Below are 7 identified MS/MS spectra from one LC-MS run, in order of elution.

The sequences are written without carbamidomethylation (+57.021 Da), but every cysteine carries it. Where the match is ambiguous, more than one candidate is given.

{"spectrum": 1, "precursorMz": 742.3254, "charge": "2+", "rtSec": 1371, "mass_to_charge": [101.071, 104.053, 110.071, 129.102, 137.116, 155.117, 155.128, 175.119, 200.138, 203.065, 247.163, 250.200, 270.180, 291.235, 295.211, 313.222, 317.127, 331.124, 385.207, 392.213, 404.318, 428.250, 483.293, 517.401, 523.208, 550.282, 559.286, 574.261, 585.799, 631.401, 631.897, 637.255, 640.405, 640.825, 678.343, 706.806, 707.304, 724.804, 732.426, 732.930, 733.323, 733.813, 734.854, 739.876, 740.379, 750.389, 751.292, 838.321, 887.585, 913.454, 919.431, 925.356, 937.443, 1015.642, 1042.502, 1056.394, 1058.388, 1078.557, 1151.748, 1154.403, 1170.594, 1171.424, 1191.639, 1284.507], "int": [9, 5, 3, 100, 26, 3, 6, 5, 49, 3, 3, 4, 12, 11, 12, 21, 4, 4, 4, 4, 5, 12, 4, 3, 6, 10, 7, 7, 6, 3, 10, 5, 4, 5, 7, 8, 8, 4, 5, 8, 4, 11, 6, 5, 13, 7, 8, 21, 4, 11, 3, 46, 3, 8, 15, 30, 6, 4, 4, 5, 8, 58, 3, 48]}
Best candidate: AKIDMSSNNGCMR, confident
Peak annotations:
- 175.119: y1
- 523.208: y4
- 637.255: y5
- 751.292: y6
- 838.321: y7
- 925.356: y8
- 1056.394: y9
- 1171.424: y10
- 1284.507: y11
- 706.806: y12++
- 200.138: b2
- 313.222: b3
- 428.250: b4
- 559.286: b5
- 1154.403: y10-NH3
- 295.211: b3-H2O
- 733.323: prec-H2O++
- 733.813: prec-NH3++
- 104.053: immonium M
- 707.304: y12++ isotope

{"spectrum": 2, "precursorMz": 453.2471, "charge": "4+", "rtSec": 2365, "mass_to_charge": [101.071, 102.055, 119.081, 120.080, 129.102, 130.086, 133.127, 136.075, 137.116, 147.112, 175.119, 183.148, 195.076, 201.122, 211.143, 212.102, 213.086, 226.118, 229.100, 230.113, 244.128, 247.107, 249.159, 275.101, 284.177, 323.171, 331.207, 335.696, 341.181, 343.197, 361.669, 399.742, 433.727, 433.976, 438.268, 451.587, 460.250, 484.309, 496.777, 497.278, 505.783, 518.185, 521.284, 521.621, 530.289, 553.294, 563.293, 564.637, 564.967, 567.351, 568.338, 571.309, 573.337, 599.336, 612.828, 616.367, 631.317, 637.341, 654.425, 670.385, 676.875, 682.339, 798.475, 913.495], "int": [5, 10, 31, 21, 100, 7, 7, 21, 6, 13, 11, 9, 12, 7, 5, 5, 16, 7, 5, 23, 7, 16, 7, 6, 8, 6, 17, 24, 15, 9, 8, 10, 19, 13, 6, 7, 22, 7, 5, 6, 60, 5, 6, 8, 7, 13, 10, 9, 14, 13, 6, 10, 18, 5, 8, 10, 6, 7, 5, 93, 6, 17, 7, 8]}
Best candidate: TQEVKVDPDKPLEGVR, confident
Peak annotations:
- 175.119: y1
- 331.207: y3
- 460.250: y4
- 573.337: y5
- 670.385: y6
- 335.696: y6++
- 798.475: y7
- 399.742: y7++
- 913.495: y8
- 505.783: y9++
- 563.293: y10++
- 612.828: y11++
- 676.875: y12++
- 451.587: y12+++
- 230.113: b2
- 343.197: b6++
- 496.777: y9-H2O++
- 497.278: y9-NH3++
- 212.102: b2-H2O
- 213.086: b2-NH3
- 183.148: internal PL-CO
- 211.143: internal PL
- 244.128: internal DK
- 341.181: internal PDK
- 101.071: immonium Q
- 102.055: immonium E

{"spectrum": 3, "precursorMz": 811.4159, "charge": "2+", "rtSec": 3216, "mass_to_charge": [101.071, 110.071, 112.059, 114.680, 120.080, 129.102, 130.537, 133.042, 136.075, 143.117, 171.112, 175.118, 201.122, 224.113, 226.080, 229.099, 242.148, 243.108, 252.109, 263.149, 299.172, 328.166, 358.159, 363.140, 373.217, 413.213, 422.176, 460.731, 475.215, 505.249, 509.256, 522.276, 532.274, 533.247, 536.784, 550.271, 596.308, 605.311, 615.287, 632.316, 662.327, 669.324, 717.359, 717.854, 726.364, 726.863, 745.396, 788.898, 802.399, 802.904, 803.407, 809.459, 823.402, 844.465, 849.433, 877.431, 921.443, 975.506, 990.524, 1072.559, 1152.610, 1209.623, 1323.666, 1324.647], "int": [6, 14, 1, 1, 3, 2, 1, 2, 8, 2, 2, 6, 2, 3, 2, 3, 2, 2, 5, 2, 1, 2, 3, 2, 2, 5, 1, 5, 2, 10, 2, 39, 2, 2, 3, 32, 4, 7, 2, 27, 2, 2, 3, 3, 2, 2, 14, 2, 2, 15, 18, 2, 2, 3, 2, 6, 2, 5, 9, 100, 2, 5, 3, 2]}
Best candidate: GLQNHPMVLPICSR, confident
Peak annotations:
- 175.118: y1
- 422.176: y3
- 632.316: y5
- 745.396: y6
- 844.465: y7
- 975.506: y8
- 1072.559: y9
- 536.784: y9++
- 1209.623: y10
- 605.311: y10++
- 1323.666: y11
- 662.327: y11++
- 726.364: y12++
- 171.112: b2
- 299.172: b3
- 413.213: b4
- 550.271: b5
- 877.431: b8
- 990.524: b9
- 615.287: y5-NH3
- 596.308: y10-H2O++
- 717.359: y12-H2O++
- 717.854: y12-NH3++
- 533.247: b5-NH3
- 143.117: a2
- 522.276: a5
- 849.433: a8
- 802.399: prec-H2O++
- 802.904: prec-NH3++
- 224.113: internal NH-CO
- 229.099: internal PM
- 242.148: internal LQ
- 243.108: internal QN
- 252.109: internal NH
- 328.166: internal PMV
- 101.071: immonium Q
- 110.071: immonium H
- 133.042: immonium C(cam)
- 726.863: y12++ isotope
- 803.407: prec-NH3++ isotope

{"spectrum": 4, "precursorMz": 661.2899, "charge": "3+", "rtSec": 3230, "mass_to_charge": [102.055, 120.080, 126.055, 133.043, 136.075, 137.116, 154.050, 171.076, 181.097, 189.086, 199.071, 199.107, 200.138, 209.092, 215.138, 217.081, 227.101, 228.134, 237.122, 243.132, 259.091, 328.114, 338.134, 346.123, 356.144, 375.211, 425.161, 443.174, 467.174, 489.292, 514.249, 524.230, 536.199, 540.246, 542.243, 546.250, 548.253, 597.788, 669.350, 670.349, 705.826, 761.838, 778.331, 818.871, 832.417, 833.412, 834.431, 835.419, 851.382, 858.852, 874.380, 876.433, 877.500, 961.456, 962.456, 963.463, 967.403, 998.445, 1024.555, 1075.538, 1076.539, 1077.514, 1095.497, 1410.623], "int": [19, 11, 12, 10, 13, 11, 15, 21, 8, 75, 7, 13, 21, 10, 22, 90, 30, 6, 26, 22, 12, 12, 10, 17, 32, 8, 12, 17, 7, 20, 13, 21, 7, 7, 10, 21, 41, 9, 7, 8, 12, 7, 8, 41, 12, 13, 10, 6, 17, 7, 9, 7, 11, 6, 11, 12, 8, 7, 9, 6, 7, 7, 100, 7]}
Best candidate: SEEPEESVPFSCDWRK, confident
Peak annotations:
- 489.292: y3
- 851.382: y6
- 998.445: y7
- 1095.497: y8
- 548.253: y8++
- 597.788: y9++
- 1410.623: y11
- 705.826: y11++
- 818.871: y13++
- 546.250: y13+++
- 217.081: b2
- 346.123: b3
- 443.174: b4
- 761.838: y12-NH3++
- 874.380: y14-H2O++
- 199.071: b2-H2O
- 328.114: b3-H2O
- 425.161: b4-H2O
- 189.086: a2
- 199.107: internal EP-CO
- 209.092: internal EP-H2O
- 227.101: internal EP
- 259.091: internal EE
- 338.134: internal EEP-H2O
- 356.144: internal EEP
- 542.243: internal PEESV
- 102.055: immonium E
- 120.080: immonium F
- 133.043: immonium C(cam)

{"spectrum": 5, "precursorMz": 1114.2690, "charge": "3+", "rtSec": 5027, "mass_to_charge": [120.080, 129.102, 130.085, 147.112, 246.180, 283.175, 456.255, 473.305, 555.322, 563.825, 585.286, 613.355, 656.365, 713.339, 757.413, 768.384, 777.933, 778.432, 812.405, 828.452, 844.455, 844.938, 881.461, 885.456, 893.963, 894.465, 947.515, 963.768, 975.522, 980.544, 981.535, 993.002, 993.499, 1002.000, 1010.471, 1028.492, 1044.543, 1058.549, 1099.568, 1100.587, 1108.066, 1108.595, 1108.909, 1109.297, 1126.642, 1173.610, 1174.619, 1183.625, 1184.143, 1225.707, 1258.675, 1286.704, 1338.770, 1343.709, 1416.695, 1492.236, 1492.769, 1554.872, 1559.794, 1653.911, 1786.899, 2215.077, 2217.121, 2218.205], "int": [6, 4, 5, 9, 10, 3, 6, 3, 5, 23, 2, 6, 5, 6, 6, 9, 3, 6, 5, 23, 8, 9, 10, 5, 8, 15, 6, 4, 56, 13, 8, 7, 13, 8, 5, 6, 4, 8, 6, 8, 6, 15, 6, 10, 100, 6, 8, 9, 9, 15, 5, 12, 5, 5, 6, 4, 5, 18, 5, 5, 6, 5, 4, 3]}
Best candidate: LRADVTTAFPTLGTDQVSELVPGKEELNIVK, confident
Peak annotations:
- 147.112: y1
- 246.180: y2
- 473.305: y4
- 844.455: y7
- 1126.642: y10
- 563.825: y10++
- 1225.707: y11
- 613.355: y11++
- 1338.770: y12
- 1554.872: y14
- 777.933: y14++
- 1653.911: y15
- 1183.625: y22++
- 456.255: b4
- 555.322: b5
- 656.365: b6
- 757.413: b7
- 828.452: b8
- 975.522: b9
- 1173.610: b11
- 1286.704: b12
- 1343.709: b13
- 1559.794: b15
- 1786.899: b17
- 893.963: b17++
- 1002.000: b19++
- 1058.549: b20++
- 1108.066: b21++
- 129.102: y1-H2O
- 130.085: y1-NH3
- 1174.619: y22-H2O++
- 885.456: b17-NH3++
- 993.002: b19-H2O++
- 993.499: b19-NH3++
- 1099.568: b21-NH3++
- 1108.595: prec-NH3+++
- 283.175: internal PGK
- 585.286: internal PTLGTD
- 120.080: immonium F
- 894.465: b17++ isotope

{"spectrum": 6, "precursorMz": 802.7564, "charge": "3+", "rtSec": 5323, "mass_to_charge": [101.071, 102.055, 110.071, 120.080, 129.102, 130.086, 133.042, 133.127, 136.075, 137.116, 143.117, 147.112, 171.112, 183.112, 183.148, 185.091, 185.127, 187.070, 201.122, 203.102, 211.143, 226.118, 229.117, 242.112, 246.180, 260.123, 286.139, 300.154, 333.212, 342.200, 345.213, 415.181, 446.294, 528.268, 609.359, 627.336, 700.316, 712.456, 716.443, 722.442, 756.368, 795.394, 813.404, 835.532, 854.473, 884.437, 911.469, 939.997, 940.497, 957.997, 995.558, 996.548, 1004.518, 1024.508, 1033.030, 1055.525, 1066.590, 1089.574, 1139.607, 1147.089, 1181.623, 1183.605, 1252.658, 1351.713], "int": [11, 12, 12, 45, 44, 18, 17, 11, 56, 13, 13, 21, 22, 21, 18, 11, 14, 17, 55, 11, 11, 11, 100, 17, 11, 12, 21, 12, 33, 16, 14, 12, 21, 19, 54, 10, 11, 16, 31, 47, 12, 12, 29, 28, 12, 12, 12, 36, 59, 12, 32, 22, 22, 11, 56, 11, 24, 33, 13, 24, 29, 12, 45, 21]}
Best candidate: LDLGEGDLNKVADACLIYLSVK, confident
Peak annotations:
- 147.112: y1
- 246.180: y2
- 333.212: y3
- 446.294: y4
- 609.359: y5
- 722.442: y6
- 835.532: y7
- 995.558: y8
- 1066.590: y9
- 1181.623: y10
- 1252.658: y11
- 1351.713: y12
- 939.997: y17++
- 1004.518: y18++
- 1033.030: y19++
- 1089.574: y20++
- 1147.089: y21++
- 229.117: b2
- 342.200: b3
- 528.268: b5
- 700.316: b7
- 813.404: b8
- 1055.525: b10
- 129.102: y1-H2O
- 130.086: y1-NH3
- 1024.508: y19-NH3++
- 795.394: b8-H2O
- 201.122: a2
- 143.117: internal LG-CO
- 171.112: internal LG
- 187.070: internal GE
- 286.139: internal DLG
- 300.154: internal LGE
- 415.181: internal DLGE
- 102.055: immonium E
- 133.042: immonium C(cam)
- 136.075: immonium Y
- 940.497: y17++ isotope

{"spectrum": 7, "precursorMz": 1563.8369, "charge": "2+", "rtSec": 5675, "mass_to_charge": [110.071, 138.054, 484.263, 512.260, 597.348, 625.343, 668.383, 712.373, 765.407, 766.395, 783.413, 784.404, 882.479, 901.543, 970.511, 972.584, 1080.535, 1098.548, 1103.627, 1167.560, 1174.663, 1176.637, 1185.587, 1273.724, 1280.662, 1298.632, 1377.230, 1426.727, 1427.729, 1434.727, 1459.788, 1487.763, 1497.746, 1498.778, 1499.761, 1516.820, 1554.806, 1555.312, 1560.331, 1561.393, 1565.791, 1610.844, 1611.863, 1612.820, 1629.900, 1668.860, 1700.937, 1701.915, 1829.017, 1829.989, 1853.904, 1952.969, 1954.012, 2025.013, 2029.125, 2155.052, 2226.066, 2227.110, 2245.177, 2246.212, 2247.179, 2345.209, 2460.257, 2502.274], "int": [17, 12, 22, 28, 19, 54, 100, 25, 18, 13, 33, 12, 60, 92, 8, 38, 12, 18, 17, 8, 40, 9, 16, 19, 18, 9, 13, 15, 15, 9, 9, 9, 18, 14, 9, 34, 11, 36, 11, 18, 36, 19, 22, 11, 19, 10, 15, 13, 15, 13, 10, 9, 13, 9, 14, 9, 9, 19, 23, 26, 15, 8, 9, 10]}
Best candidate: LFNHLSAVSESIQALGWVAM(+15.99)APKPGPYVK, probable
Peak annotations:
- 1459.788: y13
- 1516.820: y14
- 1629.900: y15
- 1700.937: y16
- 2029.125: y19
- 2245.177: y21
- 2502.274: y24
- 512.260: b4
- 625.343: b5
- 712.373: b6
- 783.413: b7
- 882.479: b8
- 1098.548: b10
- 1185.587: b11
- 1426.727: b13
- 1497.746: b14
- 1610.844: b15
- 1499.761: y14-NH3
- 1498.778: y28-NH3++
- 765.407: b7-H2O
- 766.395: b7-NH3
- 1080.535: b10-H2O
- 1167.560: b11-H2O
- 1280.662: b12-H2O
- 484.263: a4
- 597.348: a5
- 1554.806: prec-H2O++
- 1555.312: prec-NH3++
- 110.071: immonium H
- 1427.729: b13 isotope

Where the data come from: The sample was obtained from Homo sapiens. Triplex SILAC-labelled cells treated with DMSO or lenalidomide; lysates digested, either anti-K-ε-GG (diGly) peptide enrichment or whole proteome; basic reversed-phase fractionation; LC-MS/MS on Q Exactive. The sample: extract: whole proteome; method: triplex SILAC (light/medium/heavy), basic reversed-phase fractionation, Q Exactive; silac mix: light lenalidomide 1 uM, medium lenalidomide 10 uM, heavy DMSO; fraction: 17. The digesting enzyme was trypsin. How were the ions fragmented? By HCD.